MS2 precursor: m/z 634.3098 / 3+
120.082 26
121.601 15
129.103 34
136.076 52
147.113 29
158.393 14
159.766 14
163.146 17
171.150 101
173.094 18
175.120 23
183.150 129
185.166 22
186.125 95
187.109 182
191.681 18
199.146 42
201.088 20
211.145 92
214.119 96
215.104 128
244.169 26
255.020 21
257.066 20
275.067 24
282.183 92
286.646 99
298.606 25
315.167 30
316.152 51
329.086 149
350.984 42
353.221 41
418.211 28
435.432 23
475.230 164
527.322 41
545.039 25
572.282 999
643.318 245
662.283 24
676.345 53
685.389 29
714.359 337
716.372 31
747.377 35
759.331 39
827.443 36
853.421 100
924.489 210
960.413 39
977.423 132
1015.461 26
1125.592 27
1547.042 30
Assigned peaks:
| m/z | ion |
|---|---|
| 175.120 | y1 +R |
| 418.211 | y4 +GGE |
| 475.230 | y5 +G |
| 572.282 | y6 +P |
| 286.646 | y6^2 |
| 643.318 | y7 +A |
| 714.359 | y8 +A |
| 827.443 | y9 +L |
| 924.489 | y10 +P |
| 215.104 | b2 +N[Deamidated]V |
| 316.152 | b3 +T |
| 977.423 | b9 |
| 759.331 | b7-H2O |
| 960.413 | b9-NH3 |
| 187.109 | a2 |
| 173.094 | AE-CO internal |
| 183.150 | PL-CO internal |
| 201.088 | AE internal |
| 211.145 | PL internal |
| 282.183 | PLA internal |
| 353.221 | PLAA internal |
| 662.283 | PNSYAE internal |
| 136.076 | imm. Y |
Matches:
1. N[Deamidated]VTPNSYAEPLAAPGGGER (prob. 65%)
2. NVTPN[Deamidated]SYAEPLAAPGGGER (prob. 35%)
Positional isomers that this scan does not fully resolve.
Source protein: Homeobox protein Hox-C10 (HOXC10, Q9NYD6)
Position in protein: 6-24
Taxon: Homo sapiens

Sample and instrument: Taxonomy: Homo sapiens. Protein digestion was performed with trypsin. Ions fragmented via HCD.